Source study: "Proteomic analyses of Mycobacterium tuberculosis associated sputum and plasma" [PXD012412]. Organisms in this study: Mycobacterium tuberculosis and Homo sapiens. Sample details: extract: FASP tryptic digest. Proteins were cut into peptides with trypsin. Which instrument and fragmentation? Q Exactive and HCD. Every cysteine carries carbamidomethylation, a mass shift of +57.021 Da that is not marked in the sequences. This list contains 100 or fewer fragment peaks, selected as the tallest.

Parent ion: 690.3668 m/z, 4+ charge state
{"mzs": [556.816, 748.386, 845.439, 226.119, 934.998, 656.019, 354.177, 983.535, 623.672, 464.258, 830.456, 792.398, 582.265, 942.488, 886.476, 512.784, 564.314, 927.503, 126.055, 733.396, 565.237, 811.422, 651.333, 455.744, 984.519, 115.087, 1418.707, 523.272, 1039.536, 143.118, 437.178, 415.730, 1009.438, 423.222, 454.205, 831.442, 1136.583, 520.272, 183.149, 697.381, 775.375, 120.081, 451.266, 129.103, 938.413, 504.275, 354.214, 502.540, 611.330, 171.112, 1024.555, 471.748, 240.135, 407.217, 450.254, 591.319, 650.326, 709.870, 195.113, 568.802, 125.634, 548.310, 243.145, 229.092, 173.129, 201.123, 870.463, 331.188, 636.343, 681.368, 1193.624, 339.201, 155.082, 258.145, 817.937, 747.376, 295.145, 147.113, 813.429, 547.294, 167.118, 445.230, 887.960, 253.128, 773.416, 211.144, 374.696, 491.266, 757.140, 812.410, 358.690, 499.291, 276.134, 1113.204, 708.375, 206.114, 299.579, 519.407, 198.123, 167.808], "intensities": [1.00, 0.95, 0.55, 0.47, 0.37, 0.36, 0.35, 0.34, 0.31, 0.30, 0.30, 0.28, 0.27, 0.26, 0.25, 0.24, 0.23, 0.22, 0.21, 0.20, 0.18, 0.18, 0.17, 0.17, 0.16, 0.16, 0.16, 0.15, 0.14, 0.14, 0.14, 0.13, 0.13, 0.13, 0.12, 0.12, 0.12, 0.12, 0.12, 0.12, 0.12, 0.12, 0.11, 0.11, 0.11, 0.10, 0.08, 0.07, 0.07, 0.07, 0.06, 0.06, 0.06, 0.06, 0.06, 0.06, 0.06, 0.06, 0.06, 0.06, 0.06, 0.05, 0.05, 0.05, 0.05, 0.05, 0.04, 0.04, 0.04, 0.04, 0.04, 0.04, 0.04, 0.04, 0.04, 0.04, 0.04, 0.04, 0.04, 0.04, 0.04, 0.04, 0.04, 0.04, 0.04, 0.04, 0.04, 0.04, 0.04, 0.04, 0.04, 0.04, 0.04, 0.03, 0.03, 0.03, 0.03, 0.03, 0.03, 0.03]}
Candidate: VDLGVEPHQLDEVQQAFLLTGHRR selected as M+1
Confidence in the match: 30%
Alternative assignments: other [70%]
Precursor neutral mass: 2757.438 Da (M+1 peak)
Annotated peaks:
1024.56	y(17)(2+)
1136.58	b(21)-H2O(2+)
120.08	imm(F)